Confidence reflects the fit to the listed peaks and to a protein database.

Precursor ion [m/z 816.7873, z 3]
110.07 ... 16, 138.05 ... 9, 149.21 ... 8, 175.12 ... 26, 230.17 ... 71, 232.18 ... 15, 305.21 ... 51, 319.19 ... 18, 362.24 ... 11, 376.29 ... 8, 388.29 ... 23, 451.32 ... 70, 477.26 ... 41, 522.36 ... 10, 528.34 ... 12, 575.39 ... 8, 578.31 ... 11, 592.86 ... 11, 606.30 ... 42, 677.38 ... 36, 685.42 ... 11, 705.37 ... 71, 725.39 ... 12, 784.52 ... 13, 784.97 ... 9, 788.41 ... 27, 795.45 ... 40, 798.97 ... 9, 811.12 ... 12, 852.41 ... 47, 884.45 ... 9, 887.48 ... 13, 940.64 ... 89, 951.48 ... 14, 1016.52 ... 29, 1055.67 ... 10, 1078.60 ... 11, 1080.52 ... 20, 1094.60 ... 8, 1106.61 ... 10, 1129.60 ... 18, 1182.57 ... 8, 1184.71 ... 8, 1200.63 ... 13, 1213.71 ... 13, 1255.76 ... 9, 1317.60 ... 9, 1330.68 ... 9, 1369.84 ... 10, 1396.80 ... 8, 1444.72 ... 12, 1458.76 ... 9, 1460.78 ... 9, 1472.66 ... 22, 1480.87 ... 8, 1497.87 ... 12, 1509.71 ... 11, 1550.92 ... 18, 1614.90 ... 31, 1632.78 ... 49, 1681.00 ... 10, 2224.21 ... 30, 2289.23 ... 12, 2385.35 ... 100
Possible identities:
- [+304.2071]-GDEVM[+15.9949]VELAEN[+0.9840]GK[+304.2071]K[+304.2071] - 0.99
Mods: a TMTpro tag on the N-terminus, oxidation on M5, deamidation on N11, a TMTpro tag on K13 and a TMTpro tag on K14; Precursor error: +0.1 ppm; Intensity explained: 52%; Backbone bonds with an ion: 12 of 13; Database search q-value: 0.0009; Protein: Myosin-10 (Myh10, Q61879); Residues: 55-68; Species: Mus musculus; Measured neutral mass: 2447.340 Da
Marked peaks: 940.64 is y3 | 705.37 is b4 | 451.32 is y1 | 305.21 is whole tag | 852.41 is b5 | 606.30 is b3 | 477.26 is b2 | 795.45 is precursor-CH4SO(3+) | 677.38 is a4 | 1016.52 is b7-CH4SO | 788.41 is b5-CH4SO | 1080.52 is b7 | 1129.60 is b8-CH4SO | 951.48 is b6 | 887.48 is b6-CH4SO | 1444.72 is b11-CH4SO | 528.34 is y4(2+) | 1497.87 is y8 | 811.12 is precursor-NH3(3+) | 578.31 is a3 | 362.24 is b1 | 592.86 is y5(2+) | 1055.67 is y4 | 1255.76 is y6 | 798.97 is y9(2+) | 1184.71 is y5

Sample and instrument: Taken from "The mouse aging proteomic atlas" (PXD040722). Species: Mus musculus. The sample: strain: C57BL/6J; genotype: wild type; mixed in run: ages 6, 15, 24 and 30 months. Protease for the digest: trypsin. Instrument = Orbitrap Fusion Lumos.